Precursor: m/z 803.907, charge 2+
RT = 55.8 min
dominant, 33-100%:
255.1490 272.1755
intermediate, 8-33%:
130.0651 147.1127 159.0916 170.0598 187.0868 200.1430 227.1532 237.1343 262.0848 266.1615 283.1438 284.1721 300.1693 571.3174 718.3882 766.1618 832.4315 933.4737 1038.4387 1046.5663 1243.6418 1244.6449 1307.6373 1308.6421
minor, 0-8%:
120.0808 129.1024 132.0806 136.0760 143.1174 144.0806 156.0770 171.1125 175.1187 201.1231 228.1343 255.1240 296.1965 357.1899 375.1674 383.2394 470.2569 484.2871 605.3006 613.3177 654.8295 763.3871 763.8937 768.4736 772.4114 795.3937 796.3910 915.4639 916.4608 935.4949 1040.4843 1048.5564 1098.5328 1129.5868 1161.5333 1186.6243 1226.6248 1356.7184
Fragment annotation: 120.08 is F immonium; 129.10 is y_1-H2O; 143.12 is int LG-CO; 147.11 is y_1; 159.09 is W immonium; 171.11 is int LG; 201.12 is int TV; 228.13 is int LGG; 237.13 is int VH; 262.08 is int GGM[Oxidation]; 266.16 is y_2-H2O; 272.18 is a_2; 284.17 is y_2; 300.17 is b_2; 357.19 is b_3; 375.17 is int LGGM[Oxidation]; 383.24 is y_3; 484.29 is y_4; 571.32 is y_5; 718.39 is y_6; 795.39 is prec-NH3++; 832.43 is y_7; 915.46 is y_8-H2O; 916.46 is y_8-NH3; 933.47 is y_8; 1046.57 is y_9; 1129.59 is y_10-CH4SO; 1186.62 is y_11-CH4SO; 1243.64 is y_12-CH4SO; 1244.64 is y_12-CH4SO iso1; 1307.64 is y_12; 1308.64 is y_12 iso1; 1356.72 is y_13-CH4SO
Proposed sequence: WLGGM[Oxidation]LTNFSTVHK
Confidence: 99%
Formula: C73H111N19O20S
Explained intensity: 62%
Backbone bonds with an ion: 11 of 13
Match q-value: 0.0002
Source protein: Small ribosomal subunit protein uS2 (rpsB, P9WH39)
Residues whose order the peaks leave open: W1-L2, G4-M5

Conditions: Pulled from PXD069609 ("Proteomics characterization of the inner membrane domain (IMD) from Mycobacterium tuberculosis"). Source species: Mycobacterium tuberculosis TBR27. Experimental condition: material: inner membrane domain fraction; medium: Middlebrook 7H9 with OADC. For digestion, trypsin was used. The instrument was Q Exactive.